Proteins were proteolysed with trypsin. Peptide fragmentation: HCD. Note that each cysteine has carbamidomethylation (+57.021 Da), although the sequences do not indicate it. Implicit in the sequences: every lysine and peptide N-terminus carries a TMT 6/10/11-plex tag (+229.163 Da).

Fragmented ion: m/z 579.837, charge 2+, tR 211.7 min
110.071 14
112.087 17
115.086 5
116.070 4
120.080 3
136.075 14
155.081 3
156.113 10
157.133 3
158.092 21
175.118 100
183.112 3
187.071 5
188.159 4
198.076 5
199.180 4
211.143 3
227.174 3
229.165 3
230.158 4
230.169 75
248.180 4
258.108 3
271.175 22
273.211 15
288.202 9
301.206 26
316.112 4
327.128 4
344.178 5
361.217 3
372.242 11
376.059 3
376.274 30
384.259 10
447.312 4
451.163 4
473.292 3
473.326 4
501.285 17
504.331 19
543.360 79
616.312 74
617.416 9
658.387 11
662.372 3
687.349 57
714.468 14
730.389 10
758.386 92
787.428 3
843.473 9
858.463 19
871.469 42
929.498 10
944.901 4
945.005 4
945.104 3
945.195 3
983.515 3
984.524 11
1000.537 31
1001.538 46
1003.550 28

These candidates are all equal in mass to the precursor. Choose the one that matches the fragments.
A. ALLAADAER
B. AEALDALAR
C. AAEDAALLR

C, AAEDAALLR. Count of matched b and y ions: 3 for A, 5 for B and 13 for C.

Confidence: secure, 99%
Fragment assignments: 112.087 (R-17 immonium) | 158.092 (y1-17) | 175.118 (y1) | 187.071 (int. DA) | 199.180 (int. LL-28) | 227.174 (int. LL) | 230.169 (cleaved tag) | 258.108 (int. DAA) | 271.175 (y2-17) | 273.211 (a1) | 288.202 (y2) | 301.206 (b1) | 316.112 (int. AED) | 372.242 (b2) | 384.259 (y3-17) | 473.292 (a3) | 501.285 (b3) | 543.360 (y5) | 616.312 (b4) | 658.387 (y6) | 687.349 (b5) | 730.389 (a6) | 758.386 (b6) | 787.428 (y7) | 843.473 (a7) | 858.463 (y8) | 871.469 (b7)